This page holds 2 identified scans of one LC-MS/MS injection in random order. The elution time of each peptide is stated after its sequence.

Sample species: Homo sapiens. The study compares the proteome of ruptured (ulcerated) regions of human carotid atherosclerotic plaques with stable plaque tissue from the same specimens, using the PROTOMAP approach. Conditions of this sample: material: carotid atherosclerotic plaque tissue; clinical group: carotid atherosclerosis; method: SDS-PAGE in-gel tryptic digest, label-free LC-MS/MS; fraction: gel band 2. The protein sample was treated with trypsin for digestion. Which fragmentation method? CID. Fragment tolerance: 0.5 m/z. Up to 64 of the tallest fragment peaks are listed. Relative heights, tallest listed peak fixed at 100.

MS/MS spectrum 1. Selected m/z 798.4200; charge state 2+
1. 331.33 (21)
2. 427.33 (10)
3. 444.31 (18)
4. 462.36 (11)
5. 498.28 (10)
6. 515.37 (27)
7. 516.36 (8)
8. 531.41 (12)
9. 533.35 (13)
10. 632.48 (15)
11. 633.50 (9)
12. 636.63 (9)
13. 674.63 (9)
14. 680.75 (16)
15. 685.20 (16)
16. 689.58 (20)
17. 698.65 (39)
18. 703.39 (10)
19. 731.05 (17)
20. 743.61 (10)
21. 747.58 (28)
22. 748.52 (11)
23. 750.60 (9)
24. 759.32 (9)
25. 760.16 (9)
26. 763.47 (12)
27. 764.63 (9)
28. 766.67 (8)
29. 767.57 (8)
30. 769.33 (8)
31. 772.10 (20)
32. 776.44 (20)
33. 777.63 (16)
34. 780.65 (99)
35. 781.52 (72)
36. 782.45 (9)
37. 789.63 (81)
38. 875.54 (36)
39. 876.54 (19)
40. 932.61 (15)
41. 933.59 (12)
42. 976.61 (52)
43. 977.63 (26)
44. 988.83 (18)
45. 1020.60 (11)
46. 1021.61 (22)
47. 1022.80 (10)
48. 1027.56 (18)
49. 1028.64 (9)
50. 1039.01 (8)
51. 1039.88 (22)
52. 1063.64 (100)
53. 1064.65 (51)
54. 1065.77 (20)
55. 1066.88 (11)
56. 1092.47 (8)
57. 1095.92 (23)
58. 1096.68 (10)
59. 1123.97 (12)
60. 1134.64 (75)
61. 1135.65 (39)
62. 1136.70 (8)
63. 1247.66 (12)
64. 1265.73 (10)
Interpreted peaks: 331.33 y3 +ALK, 531.41 y5 +TV, 632.48 y6 +T, 747.58 y7 +D, 875.54 y8 +Q, 976.61 y9 +T, 1063.64 y10 +S, 1134.64 y11 +A, 698.65 y14^2 +GGF, 462.36 b5, 533.35 b6 +A, 1265.73 b13, 444.31 b5-H2O, 515.37 b6-H2O, 703.39 b8-H2O, 1247.66 b13-H2O, 789.63 parent-H2O^2, 516.36 b6-H2O+i, 748.52 y7+i, 876.54 y8+i, 977.63 y9+i, 1064.65 y10+i, 1135.65 y11+i
Top candidate: SLGGFASTQDTTVALK
Assignment confidence: 0.99
Retention time: 90.7 min

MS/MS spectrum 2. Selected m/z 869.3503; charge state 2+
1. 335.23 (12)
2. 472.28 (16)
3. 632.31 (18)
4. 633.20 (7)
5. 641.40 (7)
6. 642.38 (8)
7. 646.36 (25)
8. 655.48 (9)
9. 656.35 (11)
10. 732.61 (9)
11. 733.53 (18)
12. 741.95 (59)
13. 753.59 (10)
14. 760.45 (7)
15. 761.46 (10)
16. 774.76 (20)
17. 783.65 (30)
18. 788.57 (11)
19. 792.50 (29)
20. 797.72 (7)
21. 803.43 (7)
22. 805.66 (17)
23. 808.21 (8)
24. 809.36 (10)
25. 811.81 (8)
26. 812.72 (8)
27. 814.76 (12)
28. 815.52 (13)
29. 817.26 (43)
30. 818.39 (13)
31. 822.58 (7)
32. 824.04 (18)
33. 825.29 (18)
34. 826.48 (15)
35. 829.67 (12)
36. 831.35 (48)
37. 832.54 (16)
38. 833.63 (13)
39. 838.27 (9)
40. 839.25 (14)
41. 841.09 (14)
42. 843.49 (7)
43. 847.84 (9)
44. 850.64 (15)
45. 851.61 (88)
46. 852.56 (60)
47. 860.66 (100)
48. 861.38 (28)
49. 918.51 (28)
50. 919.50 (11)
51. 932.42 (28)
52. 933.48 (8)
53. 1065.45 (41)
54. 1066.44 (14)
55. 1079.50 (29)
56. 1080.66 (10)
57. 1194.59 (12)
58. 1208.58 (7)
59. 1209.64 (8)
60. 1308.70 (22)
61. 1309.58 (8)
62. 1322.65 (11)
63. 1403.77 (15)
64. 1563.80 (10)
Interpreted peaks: 335.23 y2 +C[Carbamidomethyl]R, 472.28 y3 +H, 632.31 y4 +C[Carbamidomethyl], 760.45 y5 +Q, 817.26 y6 +G, 918.51 y7 +T, 1065.45 y8 +F, 1194.59 y9 +E, 1308.70 y10 +N, 741.95 y11^2 +C[Propionamide], 841.09 y13^2 +PT, 1403.77 b12, 1563.80 b13 +C[Carbamidomethyl], 656.35 b6-NH3, 803.43 b7-NH3, 860.66 parent-H2O^2, 633.20 y4+i, 818.39 y6+i, 919.50 y7+i, 1066.44 y8+i, 1309.58 y10+i
Top candidate: GPTC[Propionamide]NEFTGQC[Carbamidomethyl]HC[Carbamidomethyl]R
Assignment confidence: 0.90
Retention time: 32.9 min